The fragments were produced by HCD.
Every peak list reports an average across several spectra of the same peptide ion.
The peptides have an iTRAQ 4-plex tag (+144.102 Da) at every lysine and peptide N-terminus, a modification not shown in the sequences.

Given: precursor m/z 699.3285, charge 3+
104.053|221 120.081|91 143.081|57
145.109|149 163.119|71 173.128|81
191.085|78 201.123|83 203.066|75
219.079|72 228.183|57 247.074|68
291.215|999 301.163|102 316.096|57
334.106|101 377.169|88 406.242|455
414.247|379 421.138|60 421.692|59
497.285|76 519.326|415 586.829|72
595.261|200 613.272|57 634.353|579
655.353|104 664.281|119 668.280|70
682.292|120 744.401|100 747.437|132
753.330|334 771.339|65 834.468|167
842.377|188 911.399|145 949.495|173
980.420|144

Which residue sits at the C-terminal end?
Lysine [K].

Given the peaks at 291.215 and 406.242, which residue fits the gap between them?
A difference of 115.027 is observed; it matches aspartate (D), residue mass 115.027.

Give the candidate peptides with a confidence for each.
SS[+79.9663]ITSAASSMDSLDIDK
Confidence: 0.85
Alternative assignments: S[+79.9663]SITSAASSMDSLDIDK [0.15]
These differ only in where the modification sits.

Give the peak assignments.
104.053 [immonium M], 143.081 [internal-AA], 145.109 [cleaved tag], 173.128 [internal-SL-CO], 191.085 [internal-SM-CO], 201.123 [internal-SL], 203.066 [internal-DS], 219.079 [internal-SM], 247.074 [internal-MD], 291.215 [y1], 301.163 [b2-H3PO4], 316.096 [internal-SMD-H2O], 334.106 [internal-SMD], 406.242 [y2], 414.247 [b3-H3PO4], 421.138 [internal-SSMD], 519.326 [y3], 595.261 [b4-H2O], 613.272 [b4], 634.353 [y4], 682.292 [b5-H2O], 744.401 [b7-H3PO4], 747.437 [y5], 753.330 [b6-H2O], 771.339 [b6], 834.468 [y6], 842.377 [b7], 911.399 [b8-H2O], 949.495 [y7]

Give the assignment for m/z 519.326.
The peak at m/z 519.326 is y3: the last 3 residues (IDK), charge 1+.

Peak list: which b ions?
b4, b6 and b7.

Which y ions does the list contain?
y1, y2, y3, y4, y5, y6 and y7.